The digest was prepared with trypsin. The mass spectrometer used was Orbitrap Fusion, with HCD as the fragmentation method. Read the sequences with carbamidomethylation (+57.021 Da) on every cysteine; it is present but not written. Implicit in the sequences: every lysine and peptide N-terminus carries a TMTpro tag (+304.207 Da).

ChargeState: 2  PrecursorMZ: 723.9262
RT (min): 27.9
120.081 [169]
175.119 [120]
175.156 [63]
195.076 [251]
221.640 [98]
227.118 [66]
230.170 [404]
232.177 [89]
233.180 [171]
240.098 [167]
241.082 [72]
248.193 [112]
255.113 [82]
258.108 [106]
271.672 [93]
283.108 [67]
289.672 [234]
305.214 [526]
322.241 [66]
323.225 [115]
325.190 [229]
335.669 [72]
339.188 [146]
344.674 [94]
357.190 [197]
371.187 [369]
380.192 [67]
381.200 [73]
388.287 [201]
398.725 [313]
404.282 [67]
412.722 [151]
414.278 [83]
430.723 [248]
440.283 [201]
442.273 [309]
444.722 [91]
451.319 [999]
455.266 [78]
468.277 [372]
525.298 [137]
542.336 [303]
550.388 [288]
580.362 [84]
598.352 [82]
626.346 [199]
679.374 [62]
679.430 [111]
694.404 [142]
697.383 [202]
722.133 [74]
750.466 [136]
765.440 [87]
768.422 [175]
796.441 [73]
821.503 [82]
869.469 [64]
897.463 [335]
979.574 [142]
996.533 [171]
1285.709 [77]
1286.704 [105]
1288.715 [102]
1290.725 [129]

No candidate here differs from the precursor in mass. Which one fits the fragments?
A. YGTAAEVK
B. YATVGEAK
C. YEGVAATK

Answer: A, YGTAAEVK. Matches (b and y ions) = 13 for A, 5 for B and 4 for C.

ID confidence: 99%
Marked peaks:
305.21	cleaved tag
440.28	a1
451.32	y1
468.28	b1
525.30	b2
550.39	y2
598.35	a3
626.35	b3
679.37	b4-H2O
679.43	y3
697.38	b4
750.47	y4
768.42	b5
821.50	y5
869.47	a6
897.46	b6
979.57	y7
996.53	b7